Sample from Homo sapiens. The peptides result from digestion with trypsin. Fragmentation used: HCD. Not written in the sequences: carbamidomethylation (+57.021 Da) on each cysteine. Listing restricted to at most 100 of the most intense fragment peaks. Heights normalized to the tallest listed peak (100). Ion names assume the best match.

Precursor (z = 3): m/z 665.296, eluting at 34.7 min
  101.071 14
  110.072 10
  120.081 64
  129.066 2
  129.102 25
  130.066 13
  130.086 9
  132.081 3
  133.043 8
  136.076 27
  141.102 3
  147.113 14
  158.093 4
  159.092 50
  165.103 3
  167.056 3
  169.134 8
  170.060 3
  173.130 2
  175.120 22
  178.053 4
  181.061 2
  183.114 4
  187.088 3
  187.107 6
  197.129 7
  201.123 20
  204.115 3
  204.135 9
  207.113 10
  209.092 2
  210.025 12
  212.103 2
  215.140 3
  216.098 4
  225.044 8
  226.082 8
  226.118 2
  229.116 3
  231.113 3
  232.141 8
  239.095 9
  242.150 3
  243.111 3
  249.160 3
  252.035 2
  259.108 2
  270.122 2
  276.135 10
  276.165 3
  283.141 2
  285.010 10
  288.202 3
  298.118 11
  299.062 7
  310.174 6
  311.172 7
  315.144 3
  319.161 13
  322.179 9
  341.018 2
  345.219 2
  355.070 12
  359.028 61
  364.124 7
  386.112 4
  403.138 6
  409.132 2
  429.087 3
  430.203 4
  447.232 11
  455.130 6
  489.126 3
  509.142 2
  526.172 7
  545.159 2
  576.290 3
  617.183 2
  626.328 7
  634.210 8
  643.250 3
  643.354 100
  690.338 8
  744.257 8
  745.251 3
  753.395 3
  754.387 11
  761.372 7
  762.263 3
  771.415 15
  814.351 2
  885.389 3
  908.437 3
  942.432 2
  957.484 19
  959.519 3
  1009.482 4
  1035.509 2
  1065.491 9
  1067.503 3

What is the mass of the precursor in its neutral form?
In daltons, 1992.866, from (m/z − 1.00728) × 3.

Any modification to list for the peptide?
No reportable modification.

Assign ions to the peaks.
175.120 (y1 +R), 232.141 (y2 +G), 447.232 (y4 +NT), 643.354 (y6 +PV), 322.179 (y6 2+), 771.415 (y7 +Q), 957.484 (y8 +W), 243.111 (b2 +QN), 403.138 (b3 +C), 634.210 (b5 +CA), 762.263 (b6 +Q), 158.093 (y1-NH3), 430.203 (y4-NH3), 626.328 (y6-NH3), 753.395 (y7-H2O), 754.387 (y7-NH3), 226.082 (b2-NH3), 386.112 (b3-NH3), 545.159 (b4-H2O), 617.183 (b5-NH3), 744.257 (b6-H2O), 745.251 (b6-NH3), 101.071 (a1), 169.134 (int PV-CO), 197.129 (int PV), 216.098 (int NT), 226.118 (int QP), 276.135 (int QF), 311.172 (int PVN), 315.144 (int QW), 120.081 (Imm-F), 133.043 (Imm-C(cam)), 159.092 (Imm-W)

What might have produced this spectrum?
1. QNCCAQFQWQPVNTGR (prob. 99%)

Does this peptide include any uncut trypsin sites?
No missed cleavages.

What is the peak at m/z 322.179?
The peak at m/z 322.179 belongs to y6 2+, i.e. the last 6 residues (PVNTGR), charge 2+.

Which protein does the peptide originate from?
Cilia- and flagella-associated protein 47 (CFAP47, Q6ZTR5), residues 879 to 894.

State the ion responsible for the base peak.
What appears at m/z 643.354 is y6, namely the last 6 residues (PVNTGR), charge 1+.